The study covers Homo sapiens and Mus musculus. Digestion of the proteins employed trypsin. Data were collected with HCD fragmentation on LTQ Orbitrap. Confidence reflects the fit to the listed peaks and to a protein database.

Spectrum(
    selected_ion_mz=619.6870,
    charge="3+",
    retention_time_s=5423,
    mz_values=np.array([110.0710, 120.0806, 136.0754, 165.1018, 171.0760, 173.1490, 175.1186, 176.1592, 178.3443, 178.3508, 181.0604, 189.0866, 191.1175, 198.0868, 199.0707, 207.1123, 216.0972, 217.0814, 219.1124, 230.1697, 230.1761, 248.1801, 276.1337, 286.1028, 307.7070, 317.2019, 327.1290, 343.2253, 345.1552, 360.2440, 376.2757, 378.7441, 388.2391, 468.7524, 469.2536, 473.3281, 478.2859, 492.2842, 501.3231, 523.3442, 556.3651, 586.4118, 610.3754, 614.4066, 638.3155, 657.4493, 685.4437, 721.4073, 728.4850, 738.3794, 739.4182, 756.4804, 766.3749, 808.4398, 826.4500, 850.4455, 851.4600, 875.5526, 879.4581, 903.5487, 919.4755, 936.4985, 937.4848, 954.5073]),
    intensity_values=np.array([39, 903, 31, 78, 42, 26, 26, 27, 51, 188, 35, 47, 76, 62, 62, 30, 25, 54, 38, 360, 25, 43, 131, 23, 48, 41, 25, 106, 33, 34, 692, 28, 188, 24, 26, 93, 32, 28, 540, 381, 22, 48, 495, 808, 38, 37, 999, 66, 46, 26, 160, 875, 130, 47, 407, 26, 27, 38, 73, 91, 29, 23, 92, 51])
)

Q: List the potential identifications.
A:
1) [+229.1629]-SALLAAFQSESFK[+229.1629] 99%

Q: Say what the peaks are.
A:
immonium F 120.08
int SE-28 189.09
int AF-28 191.12
int QS-18 198.09
int SE-18 199.07
int QS 216.10
int SE 217.08
int AF 219.11
whole tag 230.17
int FQ 276.13
b1 317.20
a2 360.24
y1 376.28
b2 388.24
y6-18^2 468.75
y6-18^2 isotope 469.25
a3 473.33
b3 501.32
y2 523.34
a4 586.41
y3 610.38
b4 614.41
a5 657.45
b5 685.44
y4-18 721.41
a6 728.49
y4 739.42
b6 756.48
y5-18 808.44
y5 826.45
a7 875.55
b7 903.55
y6-18 936.50
y6-17 937.48
y6 954.51

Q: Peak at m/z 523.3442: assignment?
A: m/z 523.3442 is assigned as y2, that is, the last 2 residues (FK), charge 1+.

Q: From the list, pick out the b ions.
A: b1, b2, b3, b4, b5, b6 and b7.

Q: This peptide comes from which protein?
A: Protein DOP1B (DOP1B, Q9Y3R5, Homo sapiens), residues 1159 to 1171.

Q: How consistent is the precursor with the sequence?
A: The calculated m/z equals 619.6889; accordingly, the error equals -3.1 ppm.